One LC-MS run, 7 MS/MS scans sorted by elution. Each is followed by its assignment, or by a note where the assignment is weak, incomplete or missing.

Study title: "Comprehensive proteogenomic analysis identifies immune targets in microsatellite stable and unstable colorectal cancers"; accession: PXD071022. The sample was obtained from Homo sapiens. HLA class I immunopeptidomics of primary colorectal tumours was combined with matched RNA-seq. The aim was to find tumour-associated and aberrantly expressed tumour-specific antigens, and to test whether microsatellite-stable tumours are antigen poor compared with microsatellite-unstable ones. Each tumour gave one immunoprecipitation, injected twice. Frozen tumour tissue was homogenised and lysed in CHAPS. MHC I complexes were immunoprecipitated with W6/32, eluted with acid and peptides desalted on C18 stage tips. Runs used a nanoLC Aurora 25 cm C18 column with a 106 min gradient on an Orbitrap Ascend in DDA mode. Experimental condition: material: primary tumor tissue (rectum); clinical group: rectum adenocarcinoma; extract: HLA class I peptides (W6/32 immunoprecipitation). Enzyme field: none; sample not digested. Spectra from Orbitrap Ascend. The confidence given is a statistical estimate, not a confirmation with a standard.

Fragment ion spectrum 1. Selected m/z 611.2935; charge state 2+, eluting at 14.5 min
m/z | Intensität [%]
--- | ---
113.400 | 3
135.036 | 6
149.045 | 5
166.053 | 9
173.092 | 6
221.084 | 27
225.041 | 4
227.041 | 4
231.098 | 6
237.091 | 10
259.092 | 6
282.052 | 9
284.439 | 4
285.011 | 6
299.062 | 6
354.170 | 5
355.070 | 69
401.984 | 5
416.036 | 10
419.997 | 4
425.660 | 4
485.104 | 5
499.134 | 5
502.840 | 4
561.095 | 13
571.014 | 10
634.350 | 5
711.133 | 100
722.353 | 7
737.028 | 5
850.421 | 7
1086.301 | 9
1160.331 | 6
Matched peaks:
166.053 → y1
173.092 → y2-CH4SO
231.098 → a2
237.091 → y2
259.092 → b2
354.170 → b3-H2O
722.353 → y6
Sequences that fit:
  EEIQKQTQAM(+15.99), probable
Monoisotopic mass: 1220.5707 Da | Backbone bonds with an ion: 4 of 9 | Species: Homo sapiens | Observed mass: 1220.572 Da | Order not shown by the fragments: I3-Q4, K5-Q8

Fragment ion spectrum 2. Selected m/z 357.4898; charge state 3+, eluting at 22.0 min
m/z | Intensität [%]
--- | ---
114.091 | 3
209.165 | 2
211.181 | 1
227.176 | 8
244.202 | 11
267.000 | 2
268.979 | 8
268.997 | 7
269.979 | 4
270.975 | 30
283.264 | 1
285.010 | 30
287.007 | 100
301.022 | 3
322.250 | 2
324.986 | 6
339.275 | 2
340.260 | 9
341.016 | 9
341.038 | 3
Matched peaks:
209.165 → b2-H2O
227.176 → b2
322.250 → b3-H2O
340.260 → b3
Sequences that fit:
  LILCDCDEF, probable
Monoisotopic mass: 1069.4460 Da | Backbone bonds with an ion: 2 of 8 | Observed mass: 1069.448 Da | Order not shown by the fragments: C4-F9

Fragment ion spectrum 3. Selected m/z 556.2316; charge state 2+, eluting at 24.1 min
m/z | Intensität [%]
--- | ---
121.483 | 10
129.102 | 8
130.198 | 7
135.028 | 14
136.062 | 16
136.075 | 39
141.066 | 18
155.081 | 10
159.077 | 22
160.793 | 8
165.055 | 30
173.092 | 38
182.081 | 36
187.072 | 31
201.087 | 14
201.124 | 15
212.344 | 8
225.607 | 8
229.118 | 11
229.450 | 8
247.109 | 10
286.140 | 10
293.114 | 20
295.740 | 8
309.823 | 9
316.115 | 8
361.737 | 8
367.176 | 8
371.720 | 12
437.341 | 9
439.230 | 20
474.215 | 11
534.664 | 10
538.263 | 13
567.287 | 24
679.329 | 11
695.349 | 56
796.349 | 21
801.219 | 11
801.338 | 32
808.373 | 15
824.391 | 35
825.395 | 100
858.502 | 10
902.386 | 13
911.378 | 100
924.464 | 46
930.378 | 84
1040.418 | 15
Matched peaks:
136.075 → imm Y
173.092 → a2
182.081 → y1
201.087 → b2
293.114 → y2-H2O
316.115 → b3
796.349 → y6
801.338 → b7
902.386 → a8
911.378 → y7
930.378 → b8
1040.418 → y8
Sequences that fit:
  AEDAREEEY, confident
Monoisotopic mass: 1110.4465 Da | Backbone bonds with an ion: 5 of 8 | Species: Homo sapiens | Observed mass: 1110.449 Da | Order not shown by the fragments: A4-E7
Probably co-isolated: GEVEQQRTY (2+), giving b2 187.072, b3 286.140, y3 439.230, y4 567.287, y5 695.349, y6 824.391

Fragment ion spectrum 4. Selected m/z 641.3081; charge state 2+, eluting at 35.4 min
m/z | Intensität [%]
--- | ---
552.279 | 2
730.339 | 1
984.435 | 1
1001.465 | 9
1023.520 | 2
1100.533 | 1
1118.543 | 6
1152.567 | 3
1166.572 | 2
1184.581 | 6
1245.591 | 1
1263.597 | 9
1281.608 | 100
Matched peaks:
552.279 → y4
730.339 → b6
984.435 → b8-NH3
1001.465 → b8
1023.520 → y8
1100.533 → b9
1152.567 → y9
1281.608 → precursor
Sequences that fit:
  EELSRDRDVY, probable
Monoisotopic mass: 1280.5997 Da | Backbone bonds with an ion: 5 of 9 | Species: Homo sapiens | Observed mass: 1280.602 Da | Order not shown by the fragments: L3-D6, R7-D8

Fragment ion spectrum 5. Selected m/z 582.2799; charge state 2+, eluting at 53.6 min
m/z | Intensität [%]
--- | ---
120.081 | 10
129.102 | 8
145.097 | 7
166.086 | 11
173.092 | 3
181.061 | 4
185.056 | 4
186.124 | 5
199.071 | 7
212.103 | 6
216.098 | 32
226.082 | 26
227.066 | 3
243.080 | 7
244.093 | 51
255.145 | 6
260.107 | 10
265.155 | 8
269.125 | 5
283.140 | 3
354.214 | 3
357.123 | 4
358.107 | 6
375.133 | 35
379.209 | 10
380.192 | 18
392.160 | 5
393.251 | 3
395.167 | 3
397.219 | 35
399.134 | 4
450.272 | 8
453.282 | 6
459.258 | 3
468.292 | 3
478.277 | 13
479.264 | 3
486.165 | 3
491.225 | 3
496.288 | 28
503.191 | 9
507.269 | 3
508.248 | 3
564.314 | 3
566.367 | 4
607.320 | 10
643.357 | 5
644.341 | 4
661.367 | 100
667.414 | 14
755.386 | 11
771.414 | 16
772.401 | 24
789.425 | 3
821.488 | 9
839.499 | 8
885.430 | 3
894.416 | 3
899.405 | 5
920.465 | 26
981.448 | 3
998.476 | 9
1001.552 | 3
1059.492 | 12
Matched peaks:
120.081 → imm F
166.086 → y1
186.124 → internal-GK
212.103 → internal-PN
216.098 → a2
226.082 → b2-H2O
227.066 → b2-NH3
244.093 → b2
260.107 → internal-MQ
265.155 → y2
269.125 → internal-PNG
357.123 → b3-H2O
358.107 → b3-NH3
375.133 → b3
393.251 → y3
397.219 → internal-PNGK
450.272 → y4
486.165 → b4-NH3
491.225 → b9-NH3++
496.288 → internal-PNGKV
503.191 → b4
564.314 → y5
644.341 → y6-NH3
661.367 → y6
772.401 → y7-NH3
789.425 → y7
899.405 → b8
920.465 → y8
981.448 → b9-NH3
998.476 → b9
Sequences that fit:
  NEMQPNGKVF, confident
Monoisotopic mass: 1162.5441 Da | Backbone bonds with an ion: 8 of 9 | Species: Homo sapiens | Observed mass: 1162.545 Da | Order not shown by the fragments: N1-E2

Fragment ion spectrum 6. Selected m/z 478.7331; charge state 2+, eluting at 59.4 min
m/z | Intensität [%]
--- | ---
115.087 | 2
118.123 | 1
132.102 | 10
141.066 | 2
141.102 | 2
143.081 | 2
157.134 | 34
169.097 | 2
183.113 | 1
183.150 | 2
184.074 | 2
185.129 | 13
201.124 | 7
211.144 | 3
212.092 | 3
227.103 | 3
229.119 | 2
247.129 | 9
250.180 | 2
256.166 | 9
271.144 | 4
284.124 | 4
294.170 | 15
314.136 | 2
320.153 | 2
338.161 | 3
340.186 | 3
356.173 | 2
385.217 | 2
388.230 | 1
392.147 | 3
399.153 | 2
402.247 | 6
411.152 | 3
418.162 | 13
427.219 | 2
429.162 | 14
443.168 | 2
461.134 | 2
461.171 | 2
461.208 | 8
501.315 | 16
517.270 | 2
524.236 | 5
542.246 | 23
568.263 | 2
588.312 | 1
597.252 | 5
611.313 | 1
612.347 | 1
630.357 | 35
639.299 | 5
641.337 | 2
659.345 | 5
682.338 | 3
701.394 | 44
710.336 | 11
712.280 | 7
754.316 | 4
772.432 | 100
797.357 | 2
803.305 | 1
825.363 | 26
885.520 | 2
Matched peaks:
132.102 → y1
183.150 → a2
211.144 → b2
229.119 → y2-H2O
247.129 → y2
340.186 → b3
427.219 → b4
524.236 → b5-H2O
542.246 → b5
639.299 → b6
682.338 → a7
710.336 → b7
825.363 → b8
Sequences that fit:
  IPESDPADL, confident
Monoisotopic mass: 955.4498 Da | Backbone bonds with an ion: 7 of 8 | Species: Homo sapiens | Observed mass: 955.452 Da | Order not shown by the fragments: I1-P2
Probably co-isolated: ALAAEVNRL (2+), giving b2 185.129, b3 256.166, y3 402.247, y4 501.315, y5 630.357, y6 701.394, y7 772.432, y8 885.520

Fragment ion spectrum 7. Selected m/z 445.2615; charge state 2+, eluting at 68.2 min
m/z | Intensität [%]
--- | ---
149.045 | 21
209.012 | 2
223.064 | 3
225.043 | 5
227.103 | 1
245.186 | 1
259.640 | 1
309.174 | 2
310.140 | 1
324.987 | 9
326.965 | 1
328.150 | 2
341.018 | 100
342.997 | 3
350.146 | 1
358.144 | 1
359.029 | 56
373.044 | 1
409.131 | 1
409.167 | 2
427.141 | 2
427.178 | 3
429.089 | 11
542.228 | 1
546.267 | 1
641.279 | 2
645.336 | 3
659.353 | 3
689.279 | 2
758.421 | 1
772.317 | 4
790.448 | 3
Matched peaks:
245.186 → y2
546.267 → b5
645.336 → b6
758.421 → b7
790.448 → y7
Sequences that fit:
  VPDHPVLL, likely
Observed mass: 888.508 Da